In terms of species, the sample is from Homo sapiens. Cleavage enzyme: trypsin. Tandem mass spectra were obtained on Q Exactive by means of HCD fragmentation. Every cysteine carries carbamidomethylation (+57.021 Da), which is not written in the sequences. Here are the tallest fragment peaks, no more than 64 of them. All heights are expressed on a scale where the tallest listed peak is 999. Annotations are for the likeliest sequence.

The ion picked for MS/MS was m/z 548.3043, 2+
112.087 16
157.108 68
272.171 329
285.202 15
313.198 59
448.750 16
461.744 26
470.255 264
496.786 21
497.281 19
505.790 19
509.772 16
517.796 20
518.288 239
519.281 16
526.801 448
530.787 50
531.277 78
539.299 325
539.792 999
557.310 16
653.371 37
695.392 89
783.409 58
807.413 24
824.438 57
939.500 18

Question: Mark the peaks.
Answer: 272.171: y2 | 557.310: y4 | 783.409: y6 | 939.500: y7 | 470.255: y7++ | 313.198: b2 | 539.299: b4 | 695.392: b5 | 824.438: b6 | 157.108: y1-H2O | 461.744: y7-NH3++ | 807.413: b6-NH3 | 285.202: a2 | 539.792: p-NH3++ | 112.087: Imm-R-NH3

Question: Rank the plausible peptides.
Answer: (carb)-LRPEREPR
Est. probability: 85%
Other possibilities: something unlisted (prob. 15%)

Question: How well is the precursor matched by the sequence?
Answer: Using the theoretical m/z of 548.3045, one obtains an error of -0.4 ppm.

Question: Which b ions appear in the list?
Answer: b2, b4, b5 and b6.

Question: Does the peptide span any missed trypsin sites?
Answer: Yes, 1: after R5.

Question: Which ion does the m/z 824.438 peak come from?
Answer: m/z: 824.438 | Ion: b6 | Description: the first 6 residues (LRPERE), charge 1+